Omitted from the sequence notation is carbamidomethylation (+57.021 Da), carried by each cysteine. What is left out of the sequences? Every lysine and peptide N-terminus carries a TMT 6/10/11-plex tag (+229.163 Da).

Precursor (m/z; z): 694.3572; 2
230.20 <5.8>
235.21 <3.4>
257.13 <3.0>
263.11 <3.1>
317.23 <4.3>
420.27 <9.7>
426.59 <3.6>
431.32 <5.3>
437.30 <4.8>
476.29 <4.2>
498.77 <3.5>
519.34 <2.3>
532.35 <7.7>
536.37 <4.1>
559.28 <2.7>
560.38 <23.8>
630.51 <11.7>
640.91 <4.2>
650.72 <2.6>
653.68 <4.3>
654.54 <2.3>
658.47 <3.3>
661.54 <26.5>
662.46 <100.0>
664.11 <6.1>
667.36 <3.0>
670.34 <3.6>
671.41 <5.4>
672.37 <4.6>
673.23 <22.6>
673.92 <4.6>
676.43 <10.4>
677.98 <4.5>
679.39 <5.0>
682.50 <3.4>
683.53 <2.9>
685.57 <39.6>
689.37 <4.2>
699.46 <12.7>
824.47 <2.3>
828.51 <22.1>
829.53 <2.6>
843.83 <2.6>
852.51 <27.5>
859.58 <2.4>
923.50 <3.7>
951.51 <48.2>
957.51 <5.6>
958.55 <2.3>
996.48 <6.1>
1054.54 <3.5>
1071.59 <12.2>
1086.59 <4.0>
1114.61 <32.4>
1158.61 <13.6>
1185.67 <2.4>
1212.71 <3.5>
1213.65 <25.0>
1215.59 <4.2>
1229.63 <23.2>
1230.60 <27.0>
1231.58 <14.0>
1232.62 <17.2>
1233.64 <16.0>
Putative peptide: SNEEYVYVR (secure, 99%)
Calculated mass: 1386.6982 Da | Precursor mass error: +1.2 ppm | Explained intensity: 45% | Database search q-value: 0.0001 | Order taken from the database: none
What each peak is: 437.30 y3 | 699.46 y5 | 828.51 y6 | 957.51 y7 | 1071.59 y8 | 317.23 b1 | 431.32 b2 | 560.38 b3 | 689.37 b4 | 852.51 b5 | 951.51 b6 | 1114.61 b7 | 1213.65 b8 | 420.27 y3-NH3 | 519.34 y4-NH3 | 682.50 y5-NH3 | 1054.54 y8-NH3 | 671.41 b4-H2O | 532.35 a3 | 824.47 a5 | 923.50 a6 | 1086.59 a7 | 1185.67 a8 | 685.57 p-H2O++ | 829.53 y6 isotope | 958.55 y7 isotope

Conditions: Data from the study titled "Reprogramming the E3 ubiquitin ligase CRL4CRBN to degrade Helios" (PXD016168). Origin (species): Homo sapiens. Sample conditions: run type: fraction series; strain: Jurkat; material: cells; health: T-cell acute lymphoblastic leukemia cell line; time: 4 hours; tmt channels: vehicle (DMSO) x3, ALV1 1 µM, ALV2 1 µM; fraction: 8. Digestion of the proteins employed trypsin. Acquisition details: instrument Orbitrap Fusion Lumos, fragmentation CID. Fragment tolerance: 0.5 m/z.